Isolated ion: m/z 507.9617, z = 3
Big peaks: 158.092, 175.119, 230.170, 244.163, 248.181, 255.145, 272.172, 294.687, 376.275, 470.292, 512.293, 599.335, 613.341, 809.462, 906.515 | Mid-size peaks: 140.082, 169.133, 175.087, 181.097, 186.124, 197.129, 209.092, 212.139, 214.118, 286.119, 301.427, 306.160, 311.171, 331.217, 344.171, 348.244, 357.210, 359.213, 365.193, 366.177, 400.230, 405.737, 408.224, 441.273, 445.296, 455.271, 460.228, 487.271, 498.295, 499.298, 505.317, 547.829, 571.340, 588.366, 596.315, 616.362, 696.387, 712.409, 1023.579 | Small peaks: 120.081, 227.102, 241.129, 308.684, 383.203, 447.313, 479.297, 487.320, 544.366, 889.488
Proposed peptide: [TMT6plex]-TREPPVNVQPR (secure, 99%)
Modifications: a TMT 6/10/11-plex tag on the N-terminus | Chemical formula: C63[13C]4H113N20[15N]O19 | Precursor error: +0.4 ppm | Share of listed intensity explained: 67% | Bonds covered: 10 of 10 | Protein match: Ubiquitin carboxyl-terminal hydrolase 21 (Usp21, Q9QZL6) | Organism: Mus musculus | Measured neutral mass: 1520.863 Da | Stretches of unproven order: none
Identified fragments: 158.09 y1-NH3; 169.13 internal-PV-CO; 175.12 y1; 186.12 internal-VN-CO; 197.13 internal-PV; 209.09 internal-EP-H2O; 214.12 internal-VN; 227.10 internal-EP; 230.17 whole tag; 244.16 b2++; 255.15 y2-NH3; 272.17 y2; 308.68 b3++; 311.17 internal-PVN; 331.22 b1; 357.21 b4++; 383.20 y3-NH3; 400.23 y3; 405.74 b5++; 408.22 internal-PPVN; 455.27 b6++; 470.29 b2-NH3; 487.32 b2; 499.30 y4; 512.29 b7++; 588.37 a3; 596.32 y5-NH3; 599.34 b3-NH3; 613.34 y5; 616.36 b3; 696.39 b4-NH3; 712.41 y6; 809.46 y7; 889.49 y8-NH3; 906.52 y8; 1023.58 b7

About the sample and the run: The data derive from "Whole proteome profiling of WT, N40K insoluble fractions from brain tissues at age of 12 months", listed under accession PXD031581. The sample comes from Mus musculus. Sample conditions: run type: fraction series; material: hippocampus; time: 12 months of age; extract: RIPA-insoluble fraction (8 M urea, 2% SDS); tmt mix: wild type and N40K transgenic; fraction: 29. The proteins had been digested by trypsin. Measured on Q Exactive HF (HCD).